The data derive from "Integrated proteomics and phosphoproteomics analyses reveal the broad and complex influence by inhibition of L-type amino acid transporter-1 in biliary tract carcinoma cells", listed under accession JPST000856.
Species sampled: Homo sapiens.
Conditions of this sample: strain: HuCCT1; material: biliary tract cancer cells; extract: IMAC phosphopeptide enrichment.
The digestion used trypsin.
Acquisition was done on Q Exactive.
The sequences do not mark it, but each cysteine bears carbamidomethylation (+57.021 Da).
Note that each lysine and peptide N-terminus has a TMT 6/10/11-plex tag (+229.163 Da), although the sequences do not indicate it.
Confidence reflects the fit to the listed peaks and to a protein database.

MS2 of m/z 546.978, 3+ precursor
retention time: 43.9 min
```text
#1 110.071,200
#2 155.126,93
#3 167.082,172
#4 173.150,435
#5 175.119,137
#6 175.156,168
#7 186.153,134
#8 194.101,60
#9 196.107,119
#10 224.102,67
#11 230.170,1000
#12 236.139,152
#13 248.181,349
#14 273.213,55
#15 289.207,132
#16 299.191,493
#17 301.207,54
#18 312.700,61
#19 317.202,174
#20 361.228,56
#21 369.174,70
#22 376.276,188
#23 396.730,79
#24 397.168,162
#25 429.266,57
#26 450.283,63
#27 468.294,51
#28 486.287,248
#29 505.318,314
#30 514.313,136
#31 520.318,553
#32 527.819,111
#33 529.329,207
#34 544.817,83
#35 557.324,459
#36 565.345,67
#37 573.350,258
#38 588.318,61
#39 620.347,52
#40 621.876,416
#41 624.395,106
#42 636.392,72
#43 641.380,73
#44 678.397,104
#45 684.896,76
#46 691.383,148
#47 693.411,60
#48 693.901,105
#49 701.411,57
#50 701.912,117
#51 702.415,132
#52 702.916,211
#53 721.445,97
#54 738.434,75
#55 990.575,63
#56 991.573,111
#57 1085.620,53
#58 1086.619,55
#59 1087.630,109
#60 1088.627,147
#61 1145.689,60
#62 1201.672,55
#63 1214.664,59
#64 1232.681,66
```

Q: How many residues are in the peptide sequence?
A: Its length is 8 residues.

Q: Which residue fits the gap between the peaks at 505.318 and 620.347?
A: A residue mass of 115.027, that of aspartate (D), matches the observed gap of 115.029.

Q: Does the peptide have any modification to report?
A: Yes, namely phosphorylation on S1.

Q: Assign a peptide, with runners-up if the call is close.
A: S[+79.9663]PPKADEK
Confidence: 0.90

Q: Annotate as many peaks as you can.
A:
tag ion: 230.170
a1: 369.174
y1: 376.276
b1: 397.168
y2: 505.318
precursor-H3PO4+++: 514.313
y6++: 573.350
y3: 620.347
y7++: 621.876
y4: 691.383
y6: 1145.689

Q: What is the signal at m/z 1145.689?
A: The signal at m/z 1145.689 corresponds to y6, namely the last 6 residues (PKADEK), charge 1+.

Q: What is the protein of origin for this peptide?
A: Peptidyl-prolyl cis-trans isomerase G (PPIG, Q13427), residues 290 to 297.

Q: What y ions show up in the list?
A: y1, y2, y3, y4, y6 and y7.

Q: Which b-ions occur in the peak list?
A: b1.